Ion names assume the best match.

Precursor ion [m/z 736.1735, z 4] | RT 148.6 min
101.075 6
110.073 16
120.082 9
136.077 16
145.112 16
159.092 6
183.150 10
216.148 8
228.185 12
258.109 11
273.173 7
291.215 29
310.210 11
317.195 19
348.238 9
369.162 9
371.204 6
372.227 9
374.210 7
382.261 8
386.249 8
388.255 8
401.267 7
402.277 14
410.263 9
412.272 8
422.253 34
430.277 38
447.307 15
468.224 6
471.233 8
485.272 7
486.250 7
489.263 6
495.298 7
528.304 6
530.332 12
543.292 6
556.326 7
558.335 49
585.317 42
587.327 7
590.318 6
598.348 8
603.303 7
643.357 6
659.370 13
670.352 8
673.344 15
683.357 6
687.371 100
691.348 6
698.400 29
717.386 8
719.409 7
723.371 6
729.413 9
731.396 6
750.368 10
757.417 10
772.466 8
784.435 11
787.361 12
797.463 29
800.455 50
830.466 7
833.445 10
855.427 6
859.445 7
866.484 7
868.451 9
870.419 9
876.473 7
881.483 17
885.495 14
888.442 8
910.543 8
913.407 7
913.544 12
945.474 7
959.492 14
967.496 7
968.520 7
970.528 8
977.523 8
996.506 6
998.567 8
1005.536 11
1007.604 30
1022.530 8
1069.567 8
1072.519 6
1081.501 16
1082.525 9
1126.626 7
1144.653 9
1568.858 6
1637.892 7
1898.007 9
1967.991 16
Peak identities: 291.215 (y1 +K[+144.1021]), 422.253 (y2 +M), 585.317 (y3 +Y), 698.400 (y4 +L), 797.463 (y5 +V), 910.543 (y6 +I), 1007.604 (y7 +P), 1144.653 (y8 +H), 216.148 (b1 +[+144.1021]-A), 317.195 (b2 +T), 430.277 (b3 +I), 558.335 (b4 +Q), 687.371 (b5 +E), 800.455 (b6 +L), 913.544 (b7 +I), 412.272 (b3-H2O), 670.352 (b5-NH3), 402.277 (a3), 772.466 (a6), 258.109 (QE internal), 310.210 (PIV internal), 410.263 (K[+144.1021]H internal), 110.073 (Imm-H), 136.077 (Imm-Y)
First choice: [+144.1021]-ATIQELIQEQVQK[+144.1021]HPIVLYMK[+144.1021], 99%
Modified residues: an iTRAQ 4-plex tag on the N-terminus, an iTRAQ 4-plex tag on K13 and an iTRAQ 4-plex tag on K21
Elemental formula: C126[13C]9H225N32[15N]3O35S
Calculated monoisotopic mass: 2940.6836 Da
Precursor error: -6.4 ppm
Matched intensity: 47%
Protein: Glutaredoxin (grxD, A0A2W1KNS4)
Position in protein: 2-22
Measured neutral mass: 2940.665 Da

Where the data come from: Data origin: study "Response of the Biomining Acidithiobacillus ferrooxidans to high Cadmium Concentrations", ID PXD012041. The sample was obtained from Acidithiobacillus ferrooxidans ATCC 53993. Sample details: strain: ATCC 53993; material: cells; itraq mix: control (114), adapted to 100 mM CdSO4 (115), 60 min shock in 75 mM CdSO4 (116). Proteins were subjected to digestion with trypsin. The peptides were measured on TripleTOF 5600.